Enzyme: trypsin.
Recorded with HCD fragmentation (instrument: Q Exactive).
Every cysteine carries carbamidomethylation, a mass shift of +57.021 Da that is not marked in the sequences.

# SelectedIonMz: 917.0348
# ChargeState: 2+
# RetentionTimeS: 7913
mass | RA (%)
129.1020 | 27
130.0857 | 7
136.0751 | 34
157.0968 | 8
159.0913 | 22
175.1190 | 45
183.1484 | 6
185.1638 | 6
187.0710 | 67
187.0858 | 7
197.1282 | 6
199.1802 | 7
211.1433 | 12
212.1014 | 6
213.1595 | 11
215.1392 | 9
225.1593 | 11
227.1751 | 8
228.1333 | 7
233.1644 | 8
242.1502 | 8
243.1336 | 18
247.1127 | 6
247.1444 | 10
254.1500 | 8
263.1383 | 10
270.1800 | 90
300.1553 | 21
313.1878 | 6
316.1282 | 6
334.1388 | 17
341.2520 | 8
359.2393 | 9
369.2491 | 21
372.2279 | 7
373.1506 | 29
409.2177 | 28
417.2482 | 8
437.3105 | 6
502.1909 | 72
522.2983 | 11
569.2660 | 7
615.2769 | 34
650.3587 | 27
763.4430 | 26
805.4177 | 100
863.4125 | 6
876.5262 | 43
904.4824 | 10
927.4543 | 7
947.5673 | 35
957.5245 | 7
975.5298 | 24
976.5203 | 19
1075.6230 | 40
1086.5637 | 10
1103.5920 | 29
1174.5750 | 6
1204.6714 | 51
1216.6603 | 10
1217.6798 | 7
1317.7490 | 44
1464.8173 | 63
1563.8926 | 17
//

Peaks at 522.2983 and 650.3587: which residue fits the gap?
That is a gap of 128.0604, so it matches glutamine (Q) (residue mass 128.0586).

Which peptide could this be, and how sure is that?
GVLVFLEQALIQYALR
Match probability: 99%

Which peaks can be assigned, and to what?
a2 at 129.1020, imm Y at 136.0751, b2 at 157.0968, y1 at 175.1190, internal-VL-28 at 185.1638, internal-LI-28 at 199.1802, internal-VL at 213.1595, internal-LE-28 at 215.1392, internal-LI at 227.1751, internal-IQ at 242.1502, internal-LE at 243.1336, internal-VF at 247.1444, b3 at 270.1800, internal-QAL at 313.1878, a4 at 341.2520, y3 at 359.2393, b4 at 369.2491, y4 at 522.2983, y5 at 650.3587, y6 at 763.4430, y7 at 876.5262, y8 at 947.5673, y9 at 1075.6230, y10 at 1204.6714, y11 at 1317.7490, y12 at 1464.8173, y13 at 1563.8926

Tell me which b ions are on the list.
b2, b3 and b4.

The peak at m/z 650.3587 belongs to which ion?
You are looking at y5 at m/z 650.3587, which corresponds to the last 5 residues (QYALR), charge 1+.

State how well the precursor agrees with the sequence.
Referenced to the computed m/z of 917.0353, the error is -0.5 ppm.

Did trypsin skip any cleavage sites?
Zero missed sites.